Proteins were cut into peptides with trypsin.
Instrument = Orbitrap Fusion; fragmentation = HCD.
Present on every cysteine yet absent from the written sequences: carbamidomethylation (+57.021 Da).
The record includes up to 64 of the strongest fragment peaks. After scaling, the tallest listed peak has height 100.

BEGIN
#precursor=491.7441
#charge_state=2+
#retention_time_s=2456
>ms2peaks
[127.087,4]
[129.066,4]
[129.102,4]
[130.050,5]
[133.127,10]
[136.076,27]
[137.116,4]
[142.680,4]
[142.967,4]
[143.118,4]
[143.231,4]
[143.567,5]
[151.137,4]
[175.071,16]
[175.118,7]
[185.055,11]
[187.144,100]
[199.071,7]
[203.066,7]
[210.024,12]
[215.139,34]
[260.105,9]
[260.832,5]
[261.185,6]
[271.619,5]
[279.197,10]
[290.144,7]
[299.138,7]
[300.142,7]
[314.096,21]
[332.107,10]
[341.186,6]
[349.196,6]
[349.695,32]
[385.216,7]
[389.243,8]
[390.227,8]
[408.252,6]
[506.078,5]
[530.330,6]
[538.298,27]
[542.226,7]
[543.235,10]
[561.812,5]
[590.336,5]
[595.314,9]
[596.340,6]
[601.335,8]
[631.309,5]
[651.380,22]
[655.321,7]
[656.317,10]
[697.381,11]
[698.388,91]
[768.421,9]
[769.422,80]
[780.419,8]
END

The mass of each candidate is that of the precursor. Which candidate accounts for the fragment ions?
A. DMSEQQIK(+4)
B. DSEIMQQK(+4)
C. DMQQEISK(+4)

B
Series b and y, matched ions: 1 for A, 7 for B and 1 for C.

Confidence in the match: very high, 99%
Assigned peaks: 151.137 y(1), 279.197 y(2), 538.298 y(4), 651.380 y(5), 780.419 y(6), 203.066 b(2), 332.107 b(3), 133.127 y(1)-H2O, 261.185 y(2)-H2O, 389.243 y(3)-H2O, 390.227 y(3)-NH3, 185.055 b(2)-H2O, 314.096 b(3)-H2O, 175.071 a(2)